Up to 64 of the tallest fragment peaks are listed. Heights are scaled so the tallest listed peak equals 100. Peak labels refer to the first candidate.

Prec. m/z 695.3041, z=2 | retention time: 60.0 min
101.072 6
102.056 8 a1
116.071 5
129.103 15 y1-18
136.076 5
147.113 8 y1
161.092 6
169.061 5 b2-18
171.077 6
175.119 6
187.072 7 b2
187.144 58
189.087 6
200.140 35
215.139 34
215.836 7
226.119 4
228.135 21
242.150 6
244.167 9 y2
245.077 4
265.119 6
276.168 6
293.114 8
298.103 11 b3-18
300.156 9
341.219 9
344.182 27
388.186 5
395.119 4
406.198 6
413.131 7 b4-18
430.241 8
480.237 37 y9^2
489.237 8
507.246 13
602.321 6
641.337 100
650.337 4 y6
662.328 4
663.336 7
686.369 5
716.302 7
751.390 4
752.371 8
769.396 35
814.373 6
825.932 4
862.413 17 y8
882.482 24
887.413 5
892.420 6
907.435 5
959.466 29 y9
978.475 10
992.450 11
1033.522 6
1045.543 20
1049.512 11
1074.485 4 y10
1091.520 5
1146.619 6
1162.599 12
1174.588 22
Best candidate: EGEDPPDGFMAPK [0.99]
Elemental formula: C60H88N14O22S
Theoretical neutral mass: 1388.5918 Da
Precursor mass error: +1.3 ppm
Share of listed intensity explained: 20%
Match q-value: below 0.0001
Order taken from the database: E1-G2, P6-D7, G8-A11

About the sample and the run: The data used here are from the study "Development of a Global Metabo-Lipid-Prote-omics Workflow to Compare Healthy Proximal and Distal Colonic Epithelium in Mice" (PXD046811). The sample was prepared from Mus musculus. Sample conditions: genotype: wild type; health: healthy. Enzyme: trypsin. Mass spectrometer Q Exactive HF-X, fragmentation HCD.